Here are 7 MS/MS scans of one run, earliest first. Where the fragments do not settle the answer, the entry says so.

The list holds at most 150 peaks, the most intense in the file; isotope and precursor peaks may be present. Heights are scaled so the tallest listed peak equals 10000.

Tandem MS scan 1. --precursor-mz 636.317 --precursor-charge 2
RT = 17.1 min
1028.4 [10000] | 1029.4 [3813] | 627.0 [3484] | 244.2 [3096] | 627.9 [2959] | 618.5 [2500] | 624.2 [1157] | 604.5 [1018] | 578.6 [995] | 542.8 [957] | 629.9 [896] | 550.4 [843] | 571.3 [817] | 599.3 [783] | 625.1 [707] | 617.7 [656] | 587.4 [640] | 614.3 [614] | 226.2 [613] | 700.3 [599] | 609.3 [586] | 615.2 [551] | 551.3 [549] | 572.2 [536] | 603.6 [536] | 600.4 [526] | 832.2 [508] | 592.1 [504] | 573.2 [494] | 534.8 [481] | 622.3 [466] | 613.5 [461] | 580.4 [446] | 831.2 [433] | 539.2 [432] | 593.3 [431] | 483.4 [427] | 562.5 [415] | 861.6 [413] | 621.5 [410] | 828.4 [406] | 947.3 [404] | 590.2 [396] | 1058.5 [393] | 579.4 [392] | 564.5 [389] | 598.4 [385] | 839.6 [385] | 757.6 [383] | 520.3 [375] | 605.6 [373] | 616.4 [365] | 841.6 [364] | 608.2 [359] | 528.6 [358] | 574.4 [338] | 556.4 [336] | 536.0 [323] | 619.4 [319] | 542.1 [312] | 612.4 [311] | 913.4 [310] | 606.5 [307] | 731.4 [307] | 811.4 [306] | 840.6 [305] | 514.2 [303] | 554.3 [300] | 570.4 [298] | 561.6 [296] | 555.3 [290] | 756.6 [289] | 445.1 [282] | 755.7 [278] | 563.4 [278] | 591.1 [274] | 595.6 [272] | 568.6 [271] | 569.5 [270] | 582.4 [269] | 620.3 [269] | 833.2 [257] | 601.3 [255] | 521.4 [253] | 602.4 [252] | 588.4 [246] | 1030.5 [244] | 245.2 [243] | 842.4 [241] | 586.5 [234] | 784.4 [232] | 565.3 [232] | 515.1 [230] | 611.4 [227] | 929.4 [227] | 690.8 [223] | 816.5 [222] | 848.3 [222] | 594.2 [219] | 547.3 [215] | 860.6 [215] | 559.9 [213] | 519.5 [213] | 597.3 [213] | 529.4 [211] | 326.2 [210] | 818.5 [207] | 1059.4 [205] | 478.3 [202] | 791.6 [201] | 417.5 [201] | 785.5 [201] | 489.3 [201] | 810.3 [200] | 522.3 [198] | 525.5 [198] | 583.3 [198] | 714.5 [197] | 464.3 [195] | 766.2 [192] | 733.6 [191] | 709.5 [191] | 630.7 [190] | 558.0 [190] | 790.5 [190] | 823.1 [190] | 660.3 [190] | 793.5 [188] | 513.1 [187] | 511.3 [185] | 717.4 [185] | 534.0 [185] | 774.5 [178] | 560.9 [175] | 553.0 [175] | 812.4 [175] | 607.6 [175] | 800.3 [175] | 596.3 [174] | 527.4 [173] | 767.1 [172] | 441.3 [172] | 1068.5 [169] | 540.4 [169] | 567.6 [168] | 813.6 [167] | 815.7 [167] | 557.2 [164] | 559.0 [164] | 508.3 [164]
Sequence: DEELARAGADPK
Assignment confidence: 0.75
Lower-ranked matches: RDSRGAGQDRGP (0.10)
More than one sequence is compatible with the scan.
Measured neutral mass: 1270.619 Da
Assigned peaks, taking the likeliest candidate: 244.2 -> y2; 578.6 -> y11++; 627.0 -> precursor-H2O++; 913.4 -> b9; 1028.4 -> b10; 1029.4 -> b10 isotope

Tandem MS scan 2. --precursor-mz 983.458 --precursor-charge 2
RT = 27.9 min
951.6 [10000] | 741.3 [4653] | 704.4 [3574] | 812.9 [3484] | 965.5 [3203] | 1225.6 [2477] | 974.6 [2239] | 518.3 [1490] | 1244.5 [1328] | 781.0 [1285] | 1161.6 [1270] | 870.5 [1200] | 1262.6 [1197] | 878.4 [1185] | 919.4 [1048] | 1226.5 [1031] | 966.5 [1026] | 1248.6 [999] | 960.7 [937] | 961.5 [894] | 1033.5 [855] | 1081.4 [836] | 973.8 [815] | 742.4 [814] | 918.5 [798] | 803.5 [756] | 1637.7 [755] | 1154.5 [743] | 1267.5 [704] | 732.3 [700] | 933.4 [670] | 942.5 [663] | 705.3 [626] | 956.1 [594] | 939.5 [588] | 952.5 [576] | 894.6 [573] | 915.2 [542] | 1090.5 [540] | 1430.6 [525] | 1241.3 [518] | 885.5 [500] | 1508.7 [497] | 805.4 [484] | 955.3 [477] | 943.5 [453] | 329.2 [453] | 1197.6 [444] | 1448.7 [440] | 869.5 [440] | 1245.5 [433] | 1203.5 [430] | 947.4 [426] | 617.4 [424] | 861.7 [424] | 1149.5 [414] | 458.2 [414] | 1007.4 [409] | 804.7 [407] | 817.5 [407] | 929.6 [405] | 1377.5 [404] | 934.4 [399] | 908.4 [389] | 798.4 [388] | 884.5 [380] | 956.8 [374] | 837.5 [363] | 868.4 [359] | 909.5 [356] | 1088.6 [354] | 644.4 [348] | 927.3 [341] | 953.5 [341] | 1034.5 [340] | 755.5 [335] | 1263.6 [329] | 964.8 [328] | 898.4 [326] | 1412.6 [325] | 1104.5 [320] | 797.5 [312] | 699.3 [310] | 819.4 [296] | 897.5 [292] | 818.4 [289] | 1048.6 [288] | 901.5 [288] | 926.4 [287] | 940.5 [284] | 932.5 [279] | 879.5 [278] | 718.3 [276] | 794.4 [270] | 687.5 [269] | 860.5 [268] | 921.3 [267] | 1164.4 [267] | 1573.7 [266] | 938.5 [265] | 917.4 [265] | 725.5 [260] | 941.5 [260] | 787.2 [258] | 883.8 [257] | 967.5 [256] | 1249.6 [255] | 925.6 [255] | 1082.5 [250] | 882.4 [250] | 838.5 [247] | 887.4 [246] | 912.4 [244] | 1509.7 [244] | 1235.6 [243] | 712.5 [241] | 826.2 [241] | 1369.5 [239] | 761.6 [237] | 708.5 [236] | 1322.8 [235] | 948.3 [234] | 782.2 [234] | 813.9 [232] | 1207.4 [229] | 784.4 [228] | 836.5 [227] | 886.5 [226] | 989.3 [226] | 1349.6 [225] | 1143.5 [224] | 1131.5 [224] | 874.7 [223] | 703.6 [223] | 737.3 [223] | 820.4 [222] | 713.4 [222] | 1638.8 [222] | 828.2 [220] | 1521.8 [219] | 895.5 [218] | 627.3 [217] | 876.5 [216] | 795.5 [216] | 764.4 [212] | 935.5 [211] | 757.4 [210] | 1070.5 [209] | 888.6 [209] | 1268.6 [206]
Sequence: DLESGSESGADTISVNQTR
Assignment confidence: 0.99
Explained intensity: 23% | Measured neutral mass: 1964.901 Da | Termini: one end was not made by the enzyme
Assigned peaks: 518.3 -> y4; 617.4 -> y5; 704.4 -> y6; 705.3 -> y6 isotope; 718.3 -> b7; 805.4 -> b8; 817.5 -> y7; 901.5 -> y8-NH3; 918.5 -> y8; 933.4 -> b10; 934.4 -> b10 isotope; 974.6 -> precursor-H2O++; 1033.5 -> y9; 1034.5 -> y9 isotope; 1104.5 -> y10; 1131.5 -> b12-H2O; 1149.5 -> b12; 1161.6 -> y11; 1244.5 -> b13-H2O; 1245.5 -> b13-H2O isotope; 1248.6 -> y12; 1249.6 -> y12 isotope; 1262.6 -> b13; 1263.6 -> b13 isotope; 1349.6 -> b14; 1430.6 -> b15-H2O; 1448.7 -> b15; 1521.8 -> y15

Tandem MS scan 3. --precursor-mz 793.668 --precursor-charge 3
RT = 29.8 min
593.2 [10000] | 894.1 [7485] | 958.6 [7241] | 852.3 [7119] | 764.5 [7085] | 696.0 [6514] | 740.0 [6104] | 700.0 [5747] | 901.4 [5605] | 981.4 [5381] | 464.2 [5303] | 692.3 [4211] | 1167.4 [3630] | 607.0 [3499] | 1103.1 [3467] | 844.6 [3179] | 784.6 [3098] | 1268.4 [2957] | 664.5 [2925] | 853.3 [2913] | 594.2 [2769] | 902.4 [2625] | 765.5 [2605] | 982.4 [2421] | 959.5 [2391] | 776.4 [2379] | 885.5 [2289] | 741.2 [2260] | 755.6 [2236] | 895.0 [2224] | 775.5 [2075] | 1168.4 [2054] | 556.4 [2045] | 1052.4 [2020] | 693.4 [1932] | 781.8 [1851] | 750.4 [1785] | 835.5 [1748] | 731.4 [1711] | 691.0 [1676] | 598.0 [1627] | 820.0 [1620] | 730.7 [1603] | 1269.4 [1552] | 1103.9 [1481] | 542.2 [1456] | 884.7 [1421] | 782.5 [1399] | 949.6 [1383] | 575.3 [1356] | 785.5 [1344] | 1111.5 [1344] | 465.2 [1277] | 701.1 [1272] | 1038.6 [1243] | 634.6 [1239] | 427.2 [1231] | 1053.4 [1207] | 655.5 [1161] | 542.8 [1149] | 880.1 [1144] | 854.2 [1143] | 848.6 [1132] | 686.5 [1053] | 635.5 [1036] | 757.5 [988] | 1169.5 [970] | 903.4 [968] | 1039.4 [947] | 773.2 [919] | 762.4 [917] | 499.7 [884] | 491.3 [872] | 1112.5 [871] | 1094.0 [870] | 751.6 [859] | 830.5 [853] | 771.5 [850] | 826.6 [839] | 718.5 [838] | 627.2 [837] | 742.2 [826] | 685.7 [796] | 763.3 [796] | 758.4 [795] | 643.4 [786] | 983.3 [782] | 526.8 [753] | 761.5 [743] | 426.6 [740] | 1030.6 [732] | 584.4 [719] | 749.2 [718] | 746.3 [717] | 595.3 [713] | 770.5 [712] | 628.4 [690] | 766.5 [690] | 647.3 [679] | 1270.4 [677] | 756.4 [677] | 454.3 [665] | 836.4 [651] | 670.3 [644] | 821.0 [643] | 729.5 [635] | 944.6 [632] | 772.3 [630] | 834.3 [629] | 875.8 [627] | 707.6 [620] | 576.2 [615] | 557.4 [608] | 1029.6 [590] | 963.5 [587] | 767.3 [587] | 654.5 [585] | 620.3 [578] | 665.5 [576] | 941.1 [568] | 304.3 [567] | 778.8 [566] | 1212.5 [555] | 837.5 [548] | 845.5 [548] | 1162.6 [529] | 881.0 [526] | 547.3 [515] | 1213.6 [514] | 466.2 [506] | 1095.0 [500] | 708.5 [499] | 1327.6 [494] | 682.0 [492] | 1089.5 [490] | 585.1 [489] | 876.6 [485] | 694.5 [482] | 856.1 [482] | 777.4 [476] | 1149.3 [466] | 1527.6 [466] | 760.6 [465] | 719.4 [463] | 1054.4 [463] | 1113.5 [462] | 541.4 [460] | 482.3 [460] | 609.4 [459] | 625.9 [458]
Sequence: LSTHAC[Carbamidomethyl]AC[Carbamidomethyl]PLTDAEC[Carbamidomethyl]VEC[Carbamidomethyl]ER
Assignment confidence: 0.99
Explained intensity: 56% | Measured neutral mass: 2377.982 Da | Termini: one end was not made by the enzyme
Assigned peaks: 304.3 -> y2; 464.2 -> y3; 465.2 -> y3 isotope; 491.3 -> y7++; 499.7 -> b9++; 556.4 -> b10++; 593.2 -> y4; 594.2 -> y4 isotope; 607.0 -> b11++; 634.6 -> y10++; 664.5 -> b12++; 670.3 -> b6; 692.3 -> y5; 693.4 -> y5 isotope; 700.0 -> b13++; 740.0 -> y12++; 755.6 -> b14-H2O++; 764.5 -> b14++; 820.0 -> y13++; 834.3 -> y6-H2O; 835.5 -> b15-H2O++; 844.6 -> b15++; 852.3 -> y6; 853.3 -> y6 isotope; 894.1 -> b16++; 901.4 -> b8; 902.4 -> b8 isotope; 949.6 -> b17-H2O++; 958.6 -> b17++; 981.4 -> y7; 982.4 -> y7 isotope; 1038.6 -> b18++; 1052.4 -> y8; 1053.4 -> y8 isotope; 1094.0 -> b19-H2O++; 1103.1 -> b19++; 1111.5 -> b10; 1112.5 -> b10 isotope; 1167.4 -> y9; 1168.4 -> y9 isotope; 1212.5 -> b11; 1213.6 -> b11 isotope; 1268.4 -> y10; 1269.4 -> y10 isotope; 1327.6 -> b12; 1527.6 -> b14

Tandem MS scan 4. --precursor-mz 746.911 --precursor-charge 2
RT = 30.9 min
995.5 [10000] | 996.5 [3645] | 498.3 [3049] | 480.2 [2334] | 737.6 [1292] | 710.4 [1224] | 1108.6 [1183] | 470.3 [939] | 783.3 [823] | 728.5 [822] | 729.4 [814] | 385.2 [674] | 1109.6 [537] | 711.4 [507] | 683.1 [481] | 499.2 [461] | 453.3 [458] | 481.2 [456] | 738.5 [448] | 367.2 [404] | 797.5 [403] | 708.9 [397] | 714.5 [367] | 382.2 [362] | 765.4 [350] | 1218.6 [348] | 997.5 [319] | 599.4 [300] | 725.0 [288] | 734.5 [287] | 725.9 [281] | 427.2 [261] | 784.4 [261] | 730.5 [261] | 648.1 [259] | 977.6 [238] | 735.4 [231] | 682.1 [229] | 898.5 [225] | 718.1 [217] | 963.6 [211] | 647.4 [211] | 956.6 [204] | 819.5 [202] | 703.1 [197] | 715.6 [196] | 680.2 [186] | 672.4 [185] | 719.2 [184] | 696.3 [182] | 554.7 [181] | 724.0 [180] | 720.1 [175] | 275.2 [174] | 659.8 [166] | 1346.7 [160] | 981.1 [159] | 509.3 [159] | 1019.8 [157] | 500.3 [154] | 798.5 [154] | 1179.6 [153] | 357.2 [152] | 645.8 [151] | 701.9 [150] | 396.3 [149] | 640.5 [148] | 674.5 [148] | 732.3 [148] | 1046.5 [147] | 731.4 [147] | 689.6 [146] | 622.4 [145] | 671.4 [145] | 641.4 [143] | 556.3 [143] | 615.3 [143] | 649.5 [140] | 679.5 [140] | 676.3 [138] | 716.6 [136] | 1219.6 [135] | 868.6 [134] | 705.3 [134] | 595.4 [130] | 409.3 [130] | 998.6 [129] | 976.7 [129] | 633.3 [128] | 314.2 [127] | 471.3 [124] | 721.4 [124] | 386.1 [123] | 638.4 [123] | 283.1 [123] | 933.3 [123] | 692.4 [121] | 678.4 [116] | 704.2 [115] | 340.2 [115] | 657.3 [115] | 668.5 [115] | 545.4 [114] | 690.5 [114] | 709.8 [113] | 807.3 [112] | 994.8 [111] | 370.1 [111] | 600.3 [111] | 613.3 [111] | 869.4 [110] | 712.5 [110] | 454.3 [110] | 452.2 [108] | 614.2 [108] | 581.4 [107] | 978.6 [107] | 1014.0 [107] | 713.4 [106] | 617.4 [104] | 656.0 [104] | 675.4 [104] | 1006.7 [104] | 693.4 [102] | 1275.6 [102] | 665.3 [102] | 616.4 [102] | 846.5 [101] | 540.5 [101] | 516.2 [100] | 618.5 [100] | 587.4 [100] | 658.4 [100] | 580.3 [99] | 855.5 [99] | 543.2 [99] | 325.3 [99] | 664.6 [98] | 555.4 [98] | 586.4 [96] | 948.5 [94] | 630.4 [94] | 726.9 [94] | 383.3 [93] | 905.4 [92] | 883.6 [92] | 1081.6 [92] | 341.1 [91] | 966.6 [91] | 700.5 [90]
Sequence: GAAGGALPTSPGPALGAK
Assignment confidence: 0.99
Explained intensity: 59% | Measured neutral mass: 1491.807 Da | Termini: one end was not made by the enzyme
Assigned peaks: 367.2 -> b6-H2O; 385.2 -> b6; 386.1 -> b6 isotope; 470.3 -> a7; 480.2 -> b7-H2O; 481.2 -> b7-H2O isotope; 498.3 -> b7; 499.2 -> b7 isotope; 647.4 -> y15++; 683.1 -> y16++; 710.4 -> y8; 711.4 -> y8 isotope; 737.6 -> precursor-H2O++; 765.4 -> b10-H2O; 783.3 -> b10; 784.4 -> b10 isotope; 797.5 -> y9; 798.5 -> y9 isotope; 898.5 -> y10; 977.6 -> y11-H2O; 995.5 -> y11; 996.5 -> y11 isotope; 1108.6 -> y12; 1109.6 -> y12 isotope

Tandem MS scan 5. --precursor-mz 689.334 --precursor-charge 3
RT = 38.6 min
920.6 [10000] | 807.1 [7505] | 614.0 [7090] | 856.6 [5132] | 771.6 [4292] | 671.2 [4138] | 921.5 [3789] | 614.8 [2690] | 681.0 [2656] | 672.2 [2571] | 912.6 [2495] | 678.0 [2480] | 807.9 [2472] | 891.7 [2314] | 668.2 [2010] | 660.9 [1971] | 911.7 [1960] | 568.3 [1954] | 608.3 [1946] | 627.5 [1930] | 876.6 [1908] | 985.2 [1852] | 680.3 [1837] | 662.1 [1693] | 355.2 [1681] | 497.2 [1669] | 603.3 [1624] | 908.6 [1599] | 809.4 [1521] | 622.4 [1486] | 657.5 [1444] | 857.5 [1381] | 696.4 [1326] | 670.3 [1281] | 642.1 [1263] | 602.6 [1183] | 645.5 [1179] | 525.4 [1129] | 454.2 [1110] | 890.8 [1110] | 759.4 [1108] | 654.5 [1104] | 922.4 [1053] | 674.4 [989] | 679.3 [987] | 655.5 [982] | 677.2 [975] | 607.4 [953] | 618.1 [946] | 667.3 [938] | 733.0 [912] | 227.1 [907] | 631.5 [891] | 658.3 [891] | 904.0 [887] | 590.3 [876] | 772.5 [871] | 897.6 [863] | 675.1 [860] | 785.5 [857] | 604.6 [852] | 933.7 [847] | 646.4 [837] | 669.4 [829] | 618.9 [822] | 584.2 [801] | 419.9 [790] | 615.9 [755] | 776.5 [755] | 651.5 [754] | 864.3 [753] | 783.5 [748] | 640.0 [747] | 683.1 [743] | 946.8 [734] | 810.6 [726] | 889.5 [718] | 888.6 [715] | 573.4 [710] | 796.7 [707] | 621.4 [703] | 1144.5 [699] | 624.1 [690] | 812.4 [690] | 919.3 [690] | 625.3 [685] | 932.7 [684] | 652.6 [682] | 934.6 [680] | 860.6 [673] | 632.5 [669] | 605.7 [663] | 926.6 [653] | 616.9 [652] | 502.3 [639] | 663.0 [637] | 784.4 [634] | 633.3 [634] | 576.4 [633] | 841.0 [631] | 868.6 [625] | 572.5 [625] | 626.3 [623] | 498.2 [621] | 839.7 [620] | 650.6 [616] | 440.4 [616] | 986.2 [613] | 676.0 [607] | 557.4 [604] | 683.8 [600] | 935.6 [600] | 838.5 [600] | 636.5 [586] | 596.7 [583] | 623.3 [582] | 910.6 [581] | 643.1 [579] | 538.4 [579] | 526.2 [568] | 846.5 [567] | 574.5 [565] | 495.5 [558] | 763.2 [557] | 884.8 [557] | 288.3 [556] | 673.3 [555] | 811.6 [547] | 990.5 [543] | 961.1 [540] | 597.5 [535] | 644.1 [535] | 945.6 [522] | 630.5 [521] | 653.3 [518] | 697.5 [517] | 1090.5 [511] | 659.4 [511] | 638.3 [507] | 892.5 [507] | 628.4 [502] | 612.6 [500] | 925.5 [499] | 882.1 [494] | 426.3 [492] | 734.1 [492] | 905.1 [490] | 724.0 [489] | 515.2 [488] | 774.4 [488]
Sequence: PEQVAC[Carbamidomethyl]VC[Carbamidomethyl]EALLQAGHAGR
Assignment confidence: 0.99
Explained intensity: 30% | Measured neutral mass: 2064.980 Da | Termini: one end was not made by the enzyme
Assigned peaks: 227.1 -> b2; 355.2 -> b3; 440.4 -> y4; 454.2 -> b4; 525.4 -> b5; 568.3 -> y6; 614.0 -> y17+++; 642.1 -> y12++; 667.3 -> b6-H2O; 679.3 -> y7-NH3; 696.4 -> y7; 697.5 -> y7 isotope; 771.6 -> y14++; 785.5 -> b14++; 807.1 -> y15++; 809.4 -> y8; 810.6 -> y8 isotope; 856.6 -> y16++; 920.6 -> y17++; 985.2 -> y18++; 1144.5 -> b10

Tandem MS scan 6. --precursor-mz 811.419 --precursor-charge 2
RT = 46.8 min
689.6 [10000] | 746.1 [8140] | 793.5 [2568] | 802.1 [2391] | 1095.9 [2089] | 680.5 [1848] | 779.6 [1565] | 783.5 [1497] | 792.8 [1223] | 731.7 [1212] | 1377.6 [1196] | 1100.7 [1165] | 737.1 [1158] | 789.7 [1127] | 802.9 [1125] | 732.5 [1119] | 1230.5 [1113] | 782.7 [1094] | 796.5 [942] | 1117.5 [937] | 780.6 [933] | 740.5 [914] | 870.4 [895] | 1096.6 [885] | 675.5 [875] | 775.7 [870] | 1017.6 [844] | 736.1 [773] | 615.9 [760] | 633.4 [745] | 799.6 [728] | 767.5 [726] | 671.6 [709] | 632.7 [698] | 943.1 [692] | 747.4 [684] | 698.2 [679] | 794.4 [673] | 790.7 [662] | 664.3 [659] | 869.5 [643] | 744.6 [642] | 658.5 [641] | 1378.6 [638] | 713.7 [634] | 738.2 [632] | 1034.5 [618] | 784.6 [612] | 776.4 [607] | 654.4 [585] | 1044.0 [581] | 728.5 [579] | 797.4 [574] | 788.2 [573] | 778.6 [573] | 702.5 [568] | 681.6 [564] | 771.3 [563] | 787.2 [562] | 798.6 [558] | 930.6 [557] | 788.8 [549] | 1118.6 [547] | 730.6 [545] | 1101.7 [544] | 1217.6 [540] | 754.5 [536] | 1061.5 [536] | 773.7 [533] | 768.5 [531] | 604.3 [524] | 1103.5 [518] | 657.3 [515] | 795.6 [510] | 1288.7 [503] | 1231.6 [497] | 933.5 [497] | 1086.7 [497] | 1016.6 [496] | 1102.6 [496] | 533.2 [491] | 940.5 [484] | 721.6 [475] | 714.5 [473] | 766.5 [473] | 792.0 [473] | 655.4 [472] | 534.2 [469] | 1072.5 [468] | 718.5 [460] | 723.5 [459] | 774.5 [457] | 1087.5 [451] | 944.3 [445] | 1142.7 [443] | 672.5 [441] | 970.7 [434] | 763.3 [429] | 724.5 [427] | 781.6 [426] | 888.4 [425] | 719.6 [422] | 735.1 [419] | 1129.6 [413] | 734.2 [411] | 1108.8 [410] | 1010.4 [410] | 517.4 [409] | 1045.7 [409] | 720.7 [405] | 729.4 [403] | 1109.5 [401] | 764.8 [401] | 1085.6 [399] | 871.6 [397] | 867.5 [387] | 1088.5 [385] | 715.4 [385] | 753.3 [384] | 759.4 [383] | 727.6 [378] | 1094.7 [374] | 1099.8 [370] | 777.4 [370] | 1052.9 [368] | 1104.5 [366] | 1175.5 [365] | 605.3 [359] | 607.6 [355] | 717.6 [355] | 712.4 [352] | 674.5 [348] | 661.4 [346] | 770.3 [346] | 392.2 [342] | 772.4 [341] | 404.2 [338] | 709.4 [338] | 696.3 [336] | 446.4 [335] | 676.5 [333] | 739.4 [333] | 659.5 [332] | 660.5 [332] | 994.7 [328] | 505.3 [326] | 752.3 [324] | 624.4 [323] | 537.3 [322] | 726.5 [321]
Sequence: IFYHPETTQLM[Oxidation]IL
Assignment confidence: 0.99
Explained intensity: 27% | Measured neutral mass: 1620.823 Da | Termini: one end was not made by the enzyme
Assigned peaks: 392.2 -> y3; 505.3 -> y4; 533.2 -> a4; 633.4 -> y5; 689.6 -> b11++; 746.1 -> b12++ or y12-H2O++; 802.1 -> precursor-H2O++; 870.4 -> b7-H2O; 871.6 -> b7-H2O isotope; 888.4 -> b7; 1061.5 -> y9; 1117.5 -> b9; 1118.6 -> b9 isotope; 1230.5 -> b10; 1231.6 -> b10 isotope; 1377.6 -> b11; 1378.6 -> b11 isotope

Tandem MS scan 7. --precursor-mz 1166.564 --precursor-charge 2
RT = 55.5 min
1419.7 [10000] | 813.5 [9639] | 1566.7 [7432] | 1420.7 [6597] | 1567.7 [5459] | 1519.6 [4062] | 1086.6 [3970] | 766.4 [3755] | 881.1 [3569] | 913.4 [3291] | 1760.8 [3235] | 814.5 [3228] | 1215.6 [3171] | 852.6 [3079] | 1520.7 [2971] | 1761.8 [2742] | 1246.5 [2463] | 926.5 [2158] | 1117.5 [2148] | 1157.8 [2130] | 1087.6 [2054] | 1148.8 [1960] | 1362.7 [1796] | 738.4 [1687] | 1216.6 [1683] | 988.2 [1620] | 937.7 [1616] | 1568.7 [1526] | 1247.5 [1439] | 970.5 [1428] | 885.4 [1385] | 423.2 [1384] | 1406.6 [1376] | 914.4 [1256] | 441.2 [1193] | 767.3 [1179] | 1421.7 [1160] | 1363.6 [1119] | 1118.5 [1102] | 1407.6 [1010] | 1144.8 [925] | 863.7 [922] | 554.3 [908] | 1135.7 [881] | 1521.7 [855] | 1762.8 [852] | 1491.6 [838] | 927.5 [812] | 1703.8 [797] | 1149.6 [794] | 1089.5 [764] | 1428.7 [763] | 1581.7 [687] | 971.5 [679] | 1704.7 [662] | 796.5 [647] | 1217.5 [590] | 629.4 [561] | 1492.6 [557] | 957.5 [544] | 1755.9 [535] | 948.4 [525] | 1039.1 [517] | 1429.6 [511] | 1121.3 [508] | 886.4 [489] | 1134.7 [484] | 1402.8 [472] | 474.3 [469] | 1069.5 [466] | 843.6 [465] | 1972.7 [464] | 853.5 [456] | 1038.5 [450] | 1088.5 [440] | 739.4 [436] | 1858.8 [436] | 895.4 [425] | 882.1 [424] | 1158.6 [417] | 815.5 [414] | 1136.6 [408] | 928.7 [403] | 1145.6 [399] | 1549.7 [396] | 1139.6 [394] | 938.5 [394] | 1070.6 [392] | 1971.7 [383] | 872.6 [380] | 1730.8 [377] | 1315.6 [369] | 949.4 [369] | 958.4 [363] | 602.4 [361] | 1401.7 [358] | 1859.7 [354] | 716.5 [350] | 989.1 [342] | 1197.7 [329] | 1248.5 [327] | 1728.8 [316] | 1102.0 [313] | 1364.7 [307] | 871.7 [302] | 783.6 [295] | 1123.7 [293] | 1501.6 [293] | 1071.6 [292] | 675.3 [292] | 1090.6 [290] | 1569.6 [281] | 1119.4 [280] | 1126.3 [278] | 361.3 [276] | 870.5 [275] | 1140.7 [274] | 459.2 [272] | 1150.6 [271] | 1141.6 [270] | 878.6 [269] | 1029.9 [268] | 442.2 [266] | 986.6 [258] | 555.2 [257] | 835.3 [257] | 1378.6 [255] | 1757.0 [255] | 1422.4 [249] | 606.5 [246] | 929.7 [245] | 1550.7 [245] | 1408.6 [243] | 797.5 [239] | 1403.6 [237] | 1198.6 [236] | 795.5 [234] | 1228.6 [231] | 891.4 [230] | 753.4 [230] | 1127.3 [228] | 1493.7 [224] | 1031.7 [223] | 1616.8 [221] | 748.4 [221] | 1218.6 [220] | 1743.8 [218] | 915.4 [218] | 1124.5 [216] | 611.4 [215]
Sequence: C[Pyro-carbamidomethyl]LTTIGHFGFEC[Carbamidomethyl]LPNQLVSR
Assignment confidence: 0.75
Measured neutral mass: 2331.113 Da
Assigned peaks: 361.3 -> y3; 441.2 -> b4-H2O; 442.2 -> b4-H2O isotope; 459.2 -> b4; 474.3 -> y4; 554.3 -> b5-H2O; 555.2 -> b5-H2O isotope; 602.4 -> y5; 629.4 -> b6; 716.5 -> y6; 738.4 -> a7; 748.4 -> b7-H2O; 766.4 -> b7; 767.3 -> b7 isotope; 795.5 -> y7-H2O; 796.5 -> y7-NH3; 797.5 -> y7-NH3 isotope; 813.5 -> y7; 814.5 -> y7 isotope; 852.6 -> y14++; 881.1 -> y15++; 885.4 -> a8; 895.4 -> b8-H2O; 913.4 -> b8; 914.4 -> b8 isotope; 926.5 -> y8; 927.5 -> y8 isotope; 937.7 -> y16++; 970.5 -> b9; 971.5 -> b9 isotope; 988.2 -> y17++; 1069.5 -> y9-NH3; 1070.6 -> y9-NH3 isotope; 1086.6 -> y9; 1087.6 -> y9 isotope; 1089.5 -> a10; 1117.5 -> b10; 1118.5 -> b10 isotope; 1157.8 -> precursor-H2O++; 1197.7 -> y10-H2O; 1215.6 -> y10; 1216.6 -> y10 isotope; 1228.6 -> b11-H2O; 1246.5 -> b11; 1247.5 -> b11 isotope; 1362.7 -> y11; 1363.6 -> y11 isotope; 1378.6 -> a12; 1401.7 -> y12-H2O; 1402.8 -> y12-NH3; 1403.6 -> y12-NH3 isotope; 1406.6 -> b12; 1407.6 -> b12 isotope; 1419.7 -> y12; 1420.7 -> y12 isotope; 1491.6 -> a13; 1501.6 -> b13-H2O; 1519.6 -> b13; 1520.7 -> b13 isotope; 1549.7 -> y13-NH3; 1550.7 -> y13-NH3 isotope; 1566.7 -> y13; 1567.7 -> y13 isotope; 1616.8 -> b14; 1703.8 -> y14; 1704.7 -> y14 isotope; 1730.8 -> b15; 1743.8 -> y15-NH3; 1760.8 -> y15; 1761.8 -> y15 isotope; 1858.8 -> b16; 1859.7 -> b16 isotope

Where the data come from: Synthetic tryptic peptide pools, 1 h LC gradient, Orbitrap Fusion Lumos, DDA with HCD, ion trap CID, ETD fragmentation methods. Experimental condition: run type: standard; material: synthetic tryptic peptide pool. Tandem mass spectra were obtained by CID. Low-resolution MS/MS; allow 0.5 m/z on fragment masses. Sample: chemically synthesised peptides.